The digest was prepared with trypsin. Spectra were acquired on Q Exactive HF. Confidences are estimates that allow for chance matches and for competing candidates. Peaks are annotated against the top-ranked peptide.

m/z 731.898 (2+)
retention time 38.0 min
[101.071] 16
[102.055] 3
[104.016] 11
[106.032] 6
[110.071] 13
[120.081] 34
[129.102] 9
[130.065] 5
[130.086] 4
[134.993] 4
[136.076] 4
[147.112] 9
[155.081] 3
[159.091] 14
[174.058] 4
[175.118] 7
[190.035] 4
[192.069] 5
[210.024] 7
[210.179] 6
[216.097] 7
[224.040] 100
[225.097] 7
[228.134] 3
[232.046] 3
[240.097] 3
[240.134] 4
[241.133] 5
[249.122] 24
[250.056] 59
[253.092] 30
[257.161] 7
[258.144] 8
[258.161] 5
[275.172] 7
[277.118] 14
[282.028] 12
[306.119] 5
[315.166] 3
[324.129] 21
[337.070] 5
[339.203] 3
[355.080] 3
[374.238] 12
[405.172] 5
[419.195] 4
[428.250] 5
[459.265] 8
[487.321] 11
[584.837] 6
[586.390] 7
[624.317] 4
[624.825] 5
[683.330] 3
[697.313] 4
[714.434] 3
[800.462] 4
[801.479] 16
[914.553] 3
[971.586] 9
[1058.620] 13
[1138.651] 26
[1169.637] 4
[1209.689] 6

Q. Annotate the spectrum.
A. y1 +K (147.112) | y2 +Q (275.172) | y3 +V (374.238) | y4 +L (487.321) | y5 +V (586.390) | y7 +SQ (801.479) | y9 +GL (971.586) | y10 +S (1058.620) | b2 +FE (277.118) | b3 +Q (405.172) | y1-H2O (129.102) | y1-NH3 (130.086) | y2-H2O (257.161) | y2-NH3 (258.144) | y11-H2O++ (584.837) | a2 (249.122) | internal-SQV (315.166) | internal-LSQV (428.250) | imm Q (101.071) | imm E (102.055) | imm F (120.081)

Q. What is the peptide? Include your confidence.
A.
* FEQSGLSQVLVQK (firm, 99%)

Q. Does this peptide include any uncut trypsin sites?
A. None.

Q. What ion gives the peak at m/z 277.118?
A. At m/z 277.118: b2, corresponding to the first 2 residues (FE), charge 1+.

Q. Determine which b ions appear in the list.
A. b2 and b3.

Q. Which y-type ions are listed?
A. y1, y2, y3, y4, y5, y7, y9 and y10.